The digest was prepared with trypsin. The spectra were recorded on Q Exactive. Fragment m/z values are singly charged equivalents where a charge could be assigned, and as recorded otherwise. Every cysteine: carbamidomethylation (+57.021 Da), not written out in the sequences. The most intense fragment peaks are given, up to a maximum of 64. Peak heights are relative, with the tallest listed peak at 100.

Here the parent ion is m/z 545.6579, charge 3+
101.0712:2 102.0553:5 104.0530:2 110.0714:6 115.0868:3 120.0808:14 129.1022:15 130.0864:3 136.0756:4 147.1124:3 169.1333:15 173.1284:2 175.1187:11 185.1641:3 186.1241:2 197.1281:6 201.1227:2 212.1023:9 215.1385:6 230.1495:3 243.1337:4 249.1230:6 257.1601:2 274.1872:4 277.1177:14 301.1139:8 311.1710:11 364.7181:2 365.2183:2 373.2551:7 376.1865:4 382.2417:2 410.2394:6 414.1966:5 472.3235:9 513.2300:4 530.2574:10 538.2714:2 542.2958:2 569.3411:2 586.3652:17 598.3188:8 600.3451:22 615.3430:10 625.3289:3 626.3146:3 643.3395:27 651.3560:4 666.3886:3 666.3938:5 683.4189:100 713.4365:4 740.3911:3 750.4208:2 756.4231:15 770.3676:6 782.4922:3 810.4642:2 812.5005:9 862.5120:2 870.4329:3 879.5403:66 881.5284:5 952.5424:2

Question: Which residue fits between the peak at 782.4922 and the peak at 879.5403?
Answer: The step is 97.0481; proline (P) has residue mass 97.0528 and matches it.

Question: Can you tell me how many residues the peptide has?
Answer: Length: 15 residues.

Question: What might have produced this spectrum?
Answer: TKDGQILPVPNVVVR
How sure: almost certain

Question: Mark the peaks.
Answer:
immonium Q: 101.0712
int. PV-CO: 169.1333
y1: 175.1187
int. PV: 197.1281
int. PN: 212.1023
b2: 230.1495
y2-NH3: 257.1601
y2: 274.1872
int. DGQ: 301.1139
int. VPN: 311.1710
y3: 373.2551
int. VPNV: 410.2394
int. DGQI: 414.1966
y4: 472.3235
b5-NH3: 513.2300
b5: 530.2574
y5-NH3: 569.3411
y5: 586.3652
a6: 615.3430
b6-H2O: 625.3289
b6-NH3: 626.3146
b6: 643.3395
y6-NH3: 666.3938
y6: 683.4189
b7: 756.4231
y7: 782.4922
y8-NH3: 862.5120
y8: 879.5403
b9: 952.5424

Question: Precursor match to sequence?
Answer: Calc. m/z 545.6578, error +0.2 ppm.